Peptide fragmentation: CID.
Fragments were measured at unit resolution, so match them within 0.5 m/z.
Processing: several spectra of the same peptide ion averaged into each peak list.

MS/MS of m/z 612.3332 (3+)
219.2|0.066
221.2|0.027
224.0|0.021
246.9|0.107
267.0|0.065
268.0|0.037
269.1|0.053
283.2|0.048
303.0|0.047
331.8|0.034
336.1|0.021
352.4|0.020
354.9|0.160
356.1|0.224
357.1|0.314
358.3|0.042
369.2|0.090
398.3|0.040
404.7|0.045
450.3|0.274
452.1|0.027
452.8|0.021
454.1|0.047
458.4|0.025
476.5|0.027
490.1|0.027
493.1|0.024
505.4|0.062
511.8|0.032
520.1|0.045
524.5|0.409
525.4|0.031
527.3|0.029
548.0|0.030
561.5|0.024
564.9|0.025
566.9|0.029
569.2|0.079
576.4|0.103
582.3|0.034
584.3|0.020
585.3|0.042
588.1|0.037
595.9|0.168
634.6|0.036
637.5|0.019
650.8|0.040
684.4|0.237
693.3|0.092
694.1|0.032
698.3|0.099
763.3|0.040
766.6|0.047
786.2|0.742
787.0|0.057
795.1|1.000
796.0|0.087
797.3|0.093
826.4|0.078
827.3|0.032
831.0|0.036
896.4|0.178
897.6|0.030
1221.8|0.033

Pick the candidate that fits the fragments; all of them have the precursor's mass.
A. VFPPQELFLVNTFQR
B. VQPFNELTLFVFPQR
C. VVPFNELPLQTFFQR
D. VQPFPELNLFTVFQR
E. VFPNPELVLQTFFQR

Option E, VFPNPELVLQTFFQR. The b and y ion matches total 6 for A, 2 for B, 5 for C, 6 for D and 12 for E.

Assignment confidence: very strong, 99%
Matched peaks: y2 at 303.0, y3 at 450.3, y5 at 698.3, y6 at 826.4, y9²⁺ at 576.4, y13²⁺ at 795.1, b2 at 246.9, b7 at 797.3, b8 at 896.4, b9²⁺ at 505.4, b12²⁺ at 693.3, b14²⁺ at 831.0, b6 or b12-H2O²⁺ at 684.4, y6+i at 827.3, b8+i at 897.6